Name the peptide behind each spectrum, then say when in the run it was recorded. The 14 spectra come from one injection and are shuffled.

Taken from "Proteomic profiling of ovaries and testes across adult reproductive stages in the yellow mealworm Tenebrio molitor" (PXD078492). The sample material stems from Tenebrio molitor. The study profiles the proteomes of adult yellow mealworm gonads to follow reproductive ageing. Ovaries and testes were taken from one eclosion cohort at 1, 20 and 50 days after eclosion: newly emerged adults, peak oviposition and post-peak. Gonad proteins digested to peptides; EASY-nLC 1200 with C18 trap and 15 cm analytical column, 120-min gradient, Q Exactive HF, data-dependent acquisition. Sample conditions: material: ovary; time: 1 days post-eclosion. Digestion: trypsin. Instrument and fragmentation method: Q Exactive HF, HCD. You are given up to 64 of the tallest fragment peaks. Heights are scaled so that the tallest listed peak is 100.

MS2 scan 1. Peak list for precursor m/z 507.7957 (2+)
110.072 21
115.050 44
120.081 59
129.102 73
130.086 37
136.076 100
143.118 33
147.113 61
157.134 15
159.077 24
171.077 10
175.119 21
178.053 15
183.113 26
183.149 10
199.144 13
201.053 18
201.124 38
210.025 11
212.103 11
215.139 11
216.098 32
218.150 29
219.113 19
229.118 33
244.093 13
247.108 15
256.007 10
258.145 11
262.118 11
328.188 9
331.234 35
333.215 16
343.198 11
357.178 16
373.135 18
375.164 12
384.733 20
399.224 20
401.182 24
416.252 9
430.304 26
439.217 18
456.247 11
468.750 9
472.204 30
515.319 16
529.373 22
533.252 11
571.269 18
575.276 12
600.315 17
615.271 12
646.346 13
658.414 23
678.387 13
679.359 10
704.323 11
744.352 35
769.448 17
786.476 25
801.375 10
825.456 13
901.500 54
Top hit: IDQEVVIAK
Certainty: firm, 99%
Could also be: none
Peak labels: {"129.102": "y1-18", "147.113": "y1", "901.500": "y8", "201.124": "a2", "130.086": "y1-17", "331.234": "y3", "229.118": "b2", "472.204": "int DQEV", "218.150": "y2", "430.304": "y4", "786.476": "y7", "658.414": "y6", "529.373": "y5", "384.733": "y7-18^2+", "373.135": "int DQE", "769.448": "y7-17", "357.178": "b3", "456.247": "int QEVV", "328.188": "int EVV"}
Eluted at 42.6 min

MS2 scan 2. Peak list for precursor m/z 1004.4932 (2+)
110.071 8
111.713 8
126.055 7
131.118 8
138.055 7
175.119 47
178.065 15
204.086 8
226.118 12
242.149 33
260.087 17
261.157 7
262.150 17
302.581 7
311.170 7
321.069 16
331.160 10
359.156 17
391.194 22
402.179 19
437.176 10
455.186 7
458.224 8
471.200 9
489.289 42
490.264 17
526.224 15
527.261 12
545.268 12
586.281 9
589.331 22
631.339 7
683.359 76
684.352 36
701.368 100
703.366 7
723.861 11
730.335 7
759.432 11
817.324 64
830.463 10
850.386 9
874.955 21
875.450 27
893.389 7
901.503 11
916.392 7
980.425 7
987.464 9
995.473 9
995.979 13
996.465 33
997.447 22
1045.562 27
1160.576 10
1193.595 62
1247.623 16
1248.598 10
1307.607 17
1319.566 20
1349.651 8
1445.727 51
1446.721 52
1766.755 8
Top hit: SGDVVQGSYSLVDPDGTRR
Certainty: firm, 99%
Could also be: none
Peak labels: {"701.368": "y6", "683.359": "y6-18", "175.119": "y1", "489.289": "y4", "875.450": "y16^2+ isotope", "874.955": "y16^2+", "359.156": "b4", "1307.607": "b13", "260.087": "b3", "995.979": "precursor-17^2+", "331.160": "a4", "995.473": "precursor-18^2+", "586.281": "b6", "458.224": "b5", "893.389": "b9", "980.425": "b10", "730.335": "b8"}
Likely also present: LQC[Carbamidomethyl]C[Carbamidomethyl]PTSDGSAAAVVVSER (2+, m/z 1003.97): b2 242.149, y3 391.194, b3 402.179, y4 490.264, y5 589.331, y7 759.432, y9 901.503, y11 1045.562, y13 1247.623, y15 1445.727
Eluted at 67.9 min

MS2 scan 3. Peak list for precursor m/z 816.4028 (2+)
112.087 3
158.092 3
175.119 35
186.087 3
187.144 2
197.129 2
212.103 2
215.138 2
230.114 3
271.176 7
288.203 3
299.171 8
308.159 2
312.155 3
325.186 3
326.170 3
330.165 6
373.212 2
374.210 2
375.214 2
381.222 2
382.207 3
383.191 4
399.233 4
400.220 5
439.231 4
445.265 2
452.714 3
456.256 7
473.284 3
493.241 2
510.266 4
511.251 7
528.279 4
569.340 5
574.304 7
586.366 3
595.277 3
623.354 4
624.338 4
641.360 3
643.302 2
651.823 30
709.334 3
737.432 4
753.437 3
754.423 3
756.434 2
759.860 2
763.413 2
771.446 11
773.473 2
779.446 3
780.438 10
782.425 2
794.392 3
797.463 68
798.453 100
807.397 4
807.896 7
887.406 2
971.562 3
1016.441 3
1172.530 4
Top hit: LTDIGVENTDENRR
Certainty: firm, 99%
Could also be: none
Peak labels: {"175.119": "y1", "651.823": "y11^2+", "574.304": "y4", "807.896": "precursor-18^2+ isotope", "330.165": "b3", "807.397": "precursor-18^2+", "1172.530": "y10-17", "158.092": "y1-17", "312.155": "b3-18", "1016.441": "y8-17", "452.714": "y7^2+", "112.087": "Imm-R-17", "595.277": "y10^2+", "709.334": "y12^2+", "215.138": "b2", "445.265": "y3", "643.302": "y11-17^2+", "187.144": "a2", "759.860": "y13^2+", "197.129": "b2-18"}
Eluted at 35.2 min

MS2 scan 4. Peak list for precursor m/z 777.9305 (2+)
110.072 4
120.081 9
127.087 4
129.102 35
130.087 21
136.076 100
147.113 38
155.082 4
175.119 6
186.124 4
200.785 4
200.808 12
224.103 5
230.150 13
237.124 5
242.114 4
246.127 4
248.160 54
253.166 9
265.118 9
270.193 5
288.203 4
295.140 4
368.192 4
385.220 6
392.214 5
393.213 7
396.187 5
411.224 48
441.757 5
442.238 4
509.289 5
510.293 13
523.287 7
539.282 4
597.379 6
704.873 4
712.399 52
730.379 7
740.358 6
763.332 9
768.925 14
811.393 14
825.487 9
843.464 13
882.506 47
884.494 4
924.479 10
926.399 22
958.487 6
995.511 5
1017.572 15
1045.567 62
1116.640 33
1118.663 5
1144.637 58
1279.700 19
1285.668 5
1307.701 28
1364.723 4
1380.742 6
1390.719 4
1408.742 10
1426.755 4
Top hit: IRDVIDLGYVYTK
Certainty: firm, 99%
Could also be: none
Peak labels: {"136.076": "Imm-Y", "1045.567": "b9", "1144.637": "b10", "248.160": "y2", "712.399": "b6", "411.224": "y3", "882.506": "b8", "147.113": "y1", "129.102": "y1-18", "1116.640": "a10", "1307.701": "b11", "130.087": "y1-17", "1279.700": "a11", "1017.572": "a9", "768.925": "precursor-18^2+", "230.150": "y2-18", "843.464": "y7", "510.293": "y4", "1408.742": "b12", "825.487": "b7", "253.166": "b2-17", "265.118": "int YT", "393.213": "y3-18", "730.379": "y6", "523.287": "b9^2+", "385.220": "b3", "597.379": "b5", "958.487": "y8", "237.124": "int YT-28", "441.757": "b8^2+", "270.193": "b2", "1285.668": "y11", "368.192": "b3-17", "704.873": "b12^2+"}
Eluted at 88.2 min

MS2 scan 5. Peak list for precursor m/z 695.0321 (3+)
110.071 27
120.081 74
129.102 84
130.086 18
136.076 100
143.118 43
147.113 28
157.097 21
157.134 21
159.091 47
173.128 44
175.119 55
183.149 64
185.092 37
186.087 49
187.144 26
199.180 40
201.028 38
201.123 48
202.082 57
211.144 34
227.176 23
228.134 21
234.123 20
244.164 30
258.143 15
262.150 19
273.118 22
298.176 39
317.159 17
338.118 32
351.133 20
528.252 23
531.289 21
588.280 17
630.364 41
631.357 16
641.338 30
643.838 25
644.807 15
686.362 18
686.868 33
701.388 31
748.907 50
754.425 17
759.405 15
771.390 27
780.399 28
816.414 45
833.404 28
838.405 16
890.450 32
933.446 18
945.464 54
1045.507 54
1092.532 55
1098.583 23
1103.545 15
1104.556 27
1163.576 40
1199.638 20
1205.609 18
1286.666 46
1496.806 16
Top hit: SNANSLPISTGSSLILHESR
Certainty: firm, 99%
Could also be: none
Peak labels: {"202.082": "b2", "175.119": "y1", "748.907": "y14^2+", "1286.666": "y12", "641.338": "y5", "110.071": "Imm-H", "643.838": "y12^2+", "528.252": "y4", "1098.583": "y10", "273.118": "b3", "1199.638": "y11", "262.150": "y2", "754.425": "y6", "1496.806": "y14"}
Likely also present: SPLFEDAVVEAGR (2+, m/z 695.36): b2 185.092, b3 298.176, y5 531.289, y9 945.464, y10 1092.532, y11 1205.609
Eluted at 86.6 min

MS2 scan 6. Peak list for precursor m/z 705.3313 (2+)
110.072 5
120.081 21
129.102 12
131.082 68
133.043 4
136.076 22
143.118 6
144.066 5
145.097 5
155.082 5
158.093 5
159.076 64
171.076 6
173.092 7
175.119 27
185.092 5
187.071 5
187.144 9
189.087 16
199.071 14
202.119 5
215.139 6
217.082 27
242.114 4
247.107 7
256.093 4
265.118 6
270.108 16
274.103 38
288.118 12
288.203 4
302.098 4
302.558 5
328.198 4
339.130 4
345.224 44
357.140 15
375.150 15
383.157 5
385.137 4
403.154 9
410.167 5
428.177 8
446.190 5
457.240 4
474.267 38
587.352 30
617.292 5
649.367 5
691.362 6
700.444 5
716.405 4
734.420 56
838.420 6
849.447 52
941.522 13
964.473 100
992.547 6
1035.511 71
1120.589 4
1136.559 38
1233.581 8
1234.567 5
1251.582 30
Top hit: SADTADDFIEGLR
Certainty: firm, 99%
Could also be: none
Peak labels: {"964.473": "y8", "1035.511": "y9", "131.082": "a2", "159.076": "b2", "734.420": "y6", "849.447": "y7", "345.224": "y3", "474.267": "y4", "274.103": "b3", "1136.559": "y10", "587.352": "y5", "1251.582": "y11", "175.119": "y1", "217.082": "int DT", "120.081": "Imm-F", "270.108": "int ADT-18", "189.087": "int DT-28", "375.150": "b4", "357.140": "b4-18", "199.071": "int DT-18", "288.118": "int ADT", "428.177": "b5-18", "1233.581": "y11-18", "173.092": "int TA", "145.097": "int TA-28", "617.292": "y11-18^2+", "446.190": "b5", "1234.567": "y11-17", "158.093": "y1-17", "187.071": "int AD", "155.082": "int TA-18", "716.405": "y6-18", "302.098": "int ADD", "256.093": "b3-18", "328.198": "y3-17", "288.203": "y2", "457.240": "y4-17"}
Eluted at 91.3 min

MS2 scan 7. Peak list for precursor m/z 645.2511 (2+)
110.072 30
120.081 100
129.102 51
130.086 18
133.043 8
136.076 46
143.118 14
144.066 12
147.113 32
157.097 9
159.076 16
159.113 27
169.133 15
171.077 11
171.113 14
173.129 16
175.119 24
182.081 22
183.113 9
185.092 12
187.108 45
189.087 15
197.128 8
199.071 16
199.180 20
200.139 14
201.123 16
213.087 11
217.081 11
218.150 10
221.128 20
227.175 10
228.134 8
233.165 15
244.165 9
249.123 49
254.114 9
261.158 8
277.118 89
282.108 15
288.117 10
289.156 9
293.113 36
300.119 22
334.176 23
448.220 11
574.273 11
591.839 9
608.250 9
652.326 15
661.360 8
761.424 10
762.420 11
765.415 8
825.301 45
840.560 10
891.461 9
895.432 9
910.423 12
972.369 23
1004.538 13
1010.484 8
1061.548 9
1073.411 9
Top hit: DTTFGC[Carbamidomethyl]C[Carbamidomethyl]WDK
Certainty: firm, 99%
Could also be: none
Peak labels: {"120.081": "Imm-F", "129.102": "y1-18", "825.301": "y6", "147.113": "y1", "972.369": "y7", "300.119": "b3-18", "130.086": "y1-17", "199.071": "b2-18", "189.087": "a2", "217.081": "b2", "448.220": "y3", "1073.411": "y8", "608.250": "y4", "133.043": "Imm-C(cam)"}
Eluted at 63.6 min

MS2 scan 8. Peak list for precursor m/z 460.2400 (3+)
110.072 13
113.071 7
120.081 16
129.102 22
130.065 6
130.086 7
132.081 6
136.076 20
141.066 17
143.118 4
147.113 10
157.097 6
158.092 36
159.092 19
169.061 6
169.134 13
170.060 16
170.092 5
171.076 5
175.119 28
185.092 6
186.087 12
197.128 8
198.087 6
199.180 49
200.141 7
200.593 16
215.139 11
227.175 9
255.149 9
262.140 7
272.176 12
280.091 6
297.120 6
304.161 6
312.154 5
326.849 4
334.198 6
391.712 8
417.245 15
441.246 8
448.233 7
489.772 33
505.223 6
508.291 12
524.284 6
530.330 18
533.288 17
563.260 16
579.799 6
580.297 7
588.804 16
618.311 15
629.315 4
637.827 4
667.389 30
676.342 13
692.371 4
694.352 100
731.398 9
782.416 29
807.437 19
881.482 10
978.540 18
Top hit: NAQSPVDHLLER
Certainty: firm, 99%
Could also be: none
Peak labels: {"158.092": "a2", "489.772": "y8^2+", "667.389": "y5", "782.416": "y6", "175.119": "y1", "530.330": "y4", "978.540": "y8", "533.288": "y9^2+", "588.804": "y10-17^2+", "417.245": "y3", "110.072": "Imm-H", "186.087": "b2", "881.482": "y7", "391.712": "y6^2+", "441.246": "y7^2+", "334.198": "y5^2+", "297.120": "b3-17", "304.161": "y2", "524.284": "y9-18^2+", "169.061": "b2-17", "312.154": "int PVD"}
Eluted at 54.5 min

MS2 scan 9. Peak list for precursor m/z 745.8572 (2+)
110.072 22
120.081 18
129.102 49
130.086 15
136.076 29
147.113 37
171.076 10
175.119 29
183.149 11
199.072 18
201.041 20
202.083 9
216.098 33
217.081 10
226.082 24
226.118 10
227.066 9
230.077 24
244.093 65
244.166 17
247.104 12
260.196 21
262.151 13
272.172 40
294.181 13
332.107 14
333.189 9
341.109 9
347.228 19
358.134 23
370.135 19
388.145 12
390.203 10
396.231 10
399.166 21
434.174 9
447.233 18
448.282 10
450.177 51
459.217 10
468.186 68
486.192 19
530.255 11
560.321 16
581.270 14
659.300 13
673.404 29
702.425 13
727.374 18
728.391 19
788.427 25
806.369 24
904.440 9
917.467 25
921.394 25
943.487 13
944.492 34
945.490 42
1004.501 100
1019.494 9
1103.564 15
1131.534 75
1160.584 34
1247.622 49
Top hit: NESGVSEDLLNSAR
Certainty: firm, 99%
Could also be: none
Peak labels: {"1004.501": "y9", "244.093": "b2", "1247.622": "y12", "1160.584": "y11", "216.098": "a2", "673.404": "y6", "175.119": "y1", "788.427": "y7", "917.467": "y8", "226.082": "b2-18", "370.135": "b4-18", "447.233": "y4", "560.321": "y5", "1103.564": "y10", "332.107": "int SED", "388.145": "b4", "227.066": "b2-17", "333.189": "y3"}
Likely also present: NDQPIDFEEEPR (2+, m/z 744.84): b2 230.077, y2 272.172, b3 358.134, y4 530.255, y5 659.300, y6 806.369, y7 921.394, y9 1131.534
Eluted at 64.3 min

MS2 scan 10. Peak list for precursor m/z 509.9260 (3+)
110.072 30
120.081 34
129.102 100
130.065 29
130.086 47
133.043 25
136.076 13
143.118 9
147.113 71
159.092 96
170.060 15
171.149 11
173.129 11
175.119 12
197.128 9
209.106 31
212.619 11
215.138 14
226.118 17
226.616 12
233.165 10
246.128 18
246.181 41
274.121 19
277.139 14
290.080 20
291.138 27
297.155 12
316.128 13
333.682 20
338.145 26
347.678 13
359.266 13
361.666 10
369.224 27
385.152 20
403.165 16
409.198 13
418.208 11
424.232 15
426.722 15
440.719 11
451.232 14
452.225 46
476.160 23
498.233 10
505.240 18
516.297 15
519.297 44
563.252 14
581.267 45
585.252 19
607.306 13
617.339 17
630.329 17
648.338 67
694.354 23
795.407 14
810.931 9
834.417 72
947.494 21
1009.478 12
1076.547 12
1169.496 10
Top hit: DKAHELWEC[Carbamidomethyl]IVK
Certainty: firm, 99%
Could also be: none
Peak labels: {"129.102": "y1-18", "159.092": "Imm-W", "834.417": "y6", "147.113": "y1", "648.338": "y5", "130.086": "y1-17", "452.225": "b4", "581.267": "b5", "519.297": "y4", "246.181": "y2", "110.072": "Imm-H", "291.138": "b5^2+", "338.145": "int AHE", "133.043": "Imm-C(cam)", "476.160": "int WEC[Carbamidomethyl]", "694.354": "b6", "947.494": "y7", "385.152": "int EC[Carbamidomethyl]I-18", "290.080": "int EC[Carbamidomethyl]", "585.252": "b9^2+", "274.121": "int C[Carbamidomethyl]I", "246.128": "int C[Carbamidomethyl]I-28", "505.240": "b8^2+", "226.118": "b2-18", "630.329": "y5-18", "403.165": "int EC[Carbamidomethyl]I", "424.232": "a4", "451.232": "int AHEL", "563.252": "b5-18", "316.128": "int WE", "409.198": "y6-17^2+", "359.266": "y3", "347.678": "b6^2+", "607.306": "y9^2+", "1009.478": "b8", "297.155": "b3-18", "226.616": "b4^2+", "1076.547": "y8", "440.719": "b7^2+", "1169.496": "b9"}
Eluted at 77.1 min

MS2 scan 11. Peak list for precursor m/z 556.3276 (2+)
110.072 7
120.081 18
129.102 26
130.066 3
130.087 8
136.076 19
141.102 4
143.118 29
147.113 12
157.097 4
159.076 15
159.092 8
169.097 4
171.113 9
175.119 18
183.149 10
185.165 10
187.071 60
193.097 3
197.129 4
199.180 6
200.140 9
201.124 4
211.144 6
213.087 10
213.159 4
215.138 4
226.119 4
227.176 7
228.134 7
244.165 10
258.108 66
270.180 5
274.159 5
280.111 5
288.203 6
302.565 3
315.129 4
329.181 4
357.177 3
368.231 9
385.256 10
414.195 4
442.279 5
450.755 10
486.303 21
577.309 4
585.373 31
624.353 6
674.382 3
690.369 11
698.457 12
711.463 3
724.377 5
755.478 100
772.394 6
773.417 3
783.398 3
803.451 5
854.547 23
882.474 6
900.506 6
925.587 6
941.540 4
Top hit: DAAVGLVTPLR
Certainty: firm, 99%
Could also be: none
Peak labels: {"755.478": "y7", "258.108": "b3", "187.071": "b2", "585.373": "y5", "143.118": "int AV-28", "129.102": "int VG-28", "854.547": "y8", "486.303": "y4", "175.119": "y1", "159.076": "a2", "698.457": "y6", "183.149": "int PL-28", "185.165": "int LV-28", "385.256": "y3", "171.113": "int AV", "368.231": "y3-17", "228.134": "int AVG", "925.587": "y9", "211.144": "int PL", "288.203": "y2", "270.180": "int VGL", "157.097": "int VG", "213.159": "int LV", "414.195": "b5", "329.181": "a4", "201.124": "int VT", "357.177": "b4"}
Eluted at 78.9 min

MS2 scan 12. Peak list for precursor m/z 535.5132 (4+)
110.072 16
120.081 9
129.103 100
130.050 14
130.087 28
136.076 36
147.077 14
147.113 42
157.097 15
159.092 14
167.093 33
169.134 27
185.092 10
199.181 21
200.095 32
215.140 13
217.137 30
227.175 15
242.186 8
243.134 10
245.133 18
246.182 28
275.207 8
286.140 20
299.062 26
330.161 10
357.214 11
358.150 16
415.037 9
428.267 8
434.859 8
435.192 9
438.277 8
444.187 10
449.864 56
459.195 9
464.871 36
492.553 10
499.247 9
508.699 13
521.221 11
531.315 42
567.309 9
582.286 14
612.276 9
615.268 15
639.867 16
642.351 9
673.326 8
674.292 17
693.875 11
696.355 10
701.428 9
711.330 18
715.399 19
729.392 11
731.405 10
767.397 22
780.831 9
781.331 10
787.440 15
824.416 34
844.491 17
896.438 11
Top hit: IKWLEDNQDTEAEEYKK
Certainty: firm, 99%
Could also be: none
Peak labels: {"129.103": "y1-18", "147.113": "y1", "136.076": "Imm-Y", "130.087": "y1-17", "767.397": "y6", "159.092": "Imm-W", "896.438": "y7", "696.355": "y5", "567.309": "y4", "612.276": "y10-17^2+", "499.247": "y8^2+", "438.277": "y3", "428.267": "b3", "275.207": "y2", "242.186": "b2"}
Eluted at 57.0 min

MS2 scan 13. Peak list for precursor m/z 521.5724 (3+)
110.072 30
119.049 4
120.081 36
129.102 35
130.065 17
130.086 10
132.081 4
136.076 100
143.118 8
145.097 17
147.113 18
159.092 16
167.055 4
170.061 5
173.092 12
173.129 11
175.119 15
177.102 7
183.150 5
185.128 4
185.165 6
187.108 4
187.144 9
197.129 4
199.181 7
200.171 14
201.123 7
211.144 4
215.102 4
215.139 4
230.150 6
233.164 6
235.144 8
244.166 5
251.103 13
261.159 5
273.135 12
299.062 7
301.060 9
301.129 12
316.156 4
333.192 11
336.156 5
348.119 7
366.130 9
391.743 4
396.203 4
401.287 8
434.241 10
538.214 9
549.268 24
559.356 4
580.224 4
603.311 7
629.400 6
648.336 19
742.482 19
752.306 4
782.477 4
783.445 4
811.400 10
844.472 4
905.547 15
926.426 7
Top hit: TAYSDVDYVDTWK
Certainty: firm, 99%
Could also be: none
Peak labels: {"136.076": "Imm-Y", "129.102": "y1-18", "549.268": "y4", "648.336": "y5", "147.113": "y1", "145.097": "a2", "159.092": "Imm-W", "173.092": "b2", "333.192": "y2", "434.241": "y3", "811.400": "y6", "130.086": "y1-17", "366.130": "int YSD", "538.214": "b5", "348.119": "int YSD-18", "926.426": "y7", "336.156": "b3", "316.156": "y5-17^2+", "752.306": "b7"}
Eluted at 87.1 min

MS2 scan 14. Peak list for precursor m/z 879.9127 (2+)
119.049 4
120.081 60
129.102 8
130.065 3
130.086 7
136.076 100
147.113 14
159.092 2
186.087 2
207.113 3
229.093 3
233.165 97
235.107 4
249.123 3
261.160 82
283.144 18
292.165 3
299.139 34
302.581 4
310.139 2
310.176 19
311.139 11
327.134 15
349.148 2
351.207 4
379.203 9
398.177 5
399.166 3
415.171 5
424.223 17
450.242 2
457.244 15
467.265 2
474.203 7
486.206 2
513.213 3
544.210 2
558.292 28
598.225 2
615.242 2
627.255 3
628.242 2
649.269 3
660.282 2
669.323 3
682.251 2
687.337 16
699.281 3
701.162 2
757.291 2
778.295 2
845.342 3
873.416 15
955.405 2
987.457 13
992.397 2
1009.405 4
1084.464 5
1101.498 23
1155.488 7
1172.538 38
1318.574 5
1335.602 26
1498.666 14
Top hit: LFYYANNWETFYK
Certainty: firm, 99%
Could also be: none
Peak labels: {"136.076": "Imm-Y", "233.165": "a2", "261.160": "b2", "120.081": "Imm-F", "1172.538": "y9", "299.139": "int YY-28", "558.292": "y4", "1335.602": "y10", "1101.498": "y8", "310.176": "y2", "283.144": "int FY-28", "424.223": "b3", "687.337": "y5", "327.134": "int YY", "873.416": "y6", "457.244": "y3", "1498.666": "y11", "147.113": "y1", "987.457": "y7", "311.139": "int FY", "129.102": "y1-18", "474.203": "int FYY", "130.086": "y1-17", "1084.464": "y8-17", "1318.574": "y10-17", "415.171": "int NNW", "235.107": "int YA", "669.323": "y5-18", "292.165": "y2-18", "207.113": "int YA-28", "249.123": "int TF", "229.093": "int NN", "349.148": "int YAN", "159.092": "Imm-W", "486.206": "int ANNW", "186.087": "int AN"}
Eluted at 110.8 min